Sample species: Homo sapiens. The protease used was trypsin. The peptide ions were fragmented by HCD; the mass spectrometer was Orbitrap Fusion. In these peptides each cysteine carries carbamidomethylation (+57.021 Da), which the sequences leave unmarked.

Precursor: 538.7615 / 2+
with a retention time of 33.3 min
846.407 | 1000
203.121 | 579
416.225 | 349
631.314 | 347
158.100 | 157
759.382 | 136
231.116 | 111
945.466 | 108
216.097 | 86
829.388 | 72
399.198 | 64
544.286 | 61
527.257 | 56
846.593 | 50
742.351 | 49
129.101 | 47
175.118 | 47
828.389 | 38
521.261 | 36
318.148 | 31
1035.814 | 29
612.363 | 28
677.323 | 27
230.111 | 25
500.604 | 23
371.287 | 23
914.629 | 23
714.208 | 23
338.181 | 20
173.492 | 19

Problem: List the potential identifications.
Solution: MVSQSQPGSR
ID confidence: 99%
Alternatives: none close

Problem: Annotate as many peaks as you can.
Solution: y8 at 846.407, a2 at 203.121, y4 at 416.225, y6 at 631.314, y7 at 759.382, b2 at 231.116, y9 at 945.466, internal-SQ at 216.097, y8-NH3 at 829.388, y4-NH3 at 399.198, y5 at 544.286, y5-NH3 at 527.257, y7-NH3 at 742.351, y1 at 175.118, y8-H2O at 828.389, b3 at 318.148

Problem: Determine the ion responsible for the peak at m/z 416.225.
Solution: The annotation at m/z 416.225 is y4, which stands for the last 4 residues (PGSR), charge 1+.

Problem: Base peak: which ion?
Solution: The peak at m/z 846.407 comes from y8, that is, the last 8 residues (SQSQPGSR), charge 1+.

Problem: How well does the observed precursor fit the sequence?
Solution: The m/z calculates to 538.7613, so the error is +0.4 ppm.

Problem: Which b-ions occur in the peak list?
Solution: b2 and b3.